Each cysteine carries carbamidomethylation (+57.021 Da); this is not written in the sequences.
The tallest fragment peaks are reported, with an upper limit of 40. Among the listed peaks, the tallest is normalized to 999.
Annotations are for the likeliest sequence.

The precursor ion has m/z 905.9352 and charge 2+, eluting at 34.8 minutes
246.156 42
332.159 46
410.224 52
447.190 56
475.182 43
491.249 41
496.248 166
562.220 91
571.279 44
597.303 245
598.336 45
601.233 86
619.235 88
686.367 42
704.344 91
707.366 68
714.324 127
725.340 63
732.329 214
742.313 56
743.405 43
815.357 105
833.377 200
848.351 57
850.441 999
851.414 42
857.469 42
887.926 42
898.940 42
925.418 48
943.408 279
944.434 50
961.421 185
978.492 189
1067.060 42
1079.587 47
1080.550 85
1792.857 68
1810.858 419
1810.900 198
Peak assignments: y2 = 246.156, y4 = 496.248, y5 = 597.303, y8 = 850.441, y9 = 978.492, b3 = 332.159, b4 = 447.190, b5 = 562.220, b6 = 619.235, b7 = 732.329, b8 = 833.377, b9 = 961.421, b6-H2O = 601.233, b7-H2O = 714.324, b8-H2O = 815.357, b9-H2O = 943.408, precursor = 1810.858, int MIDD = 475.182
Peptide call: SMIDDGLTQPGVTSYAR
Confidence in the match: near certain
Modified residues: none; Formula: C76H123N21O28S; Theoretical neutral mass: 1809.8567 Da; Error: -0.5 ppm; Explained intensity: 73%; Bonds covered: 10 of 16; Organism: Brucella abortus; Neutral mass: 1809.856 Da

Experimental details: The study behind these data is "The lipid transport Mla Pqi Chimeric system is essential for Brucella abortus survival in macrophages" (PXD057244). organism=Brucella abortus. Conditions of this sample: material: cell lysate; extract: Strep-tag affinity pull-down of MpcA (MagStrep XT beads). Digestion protease: trypsin. The instrument in this experiment was timsTOF Pro.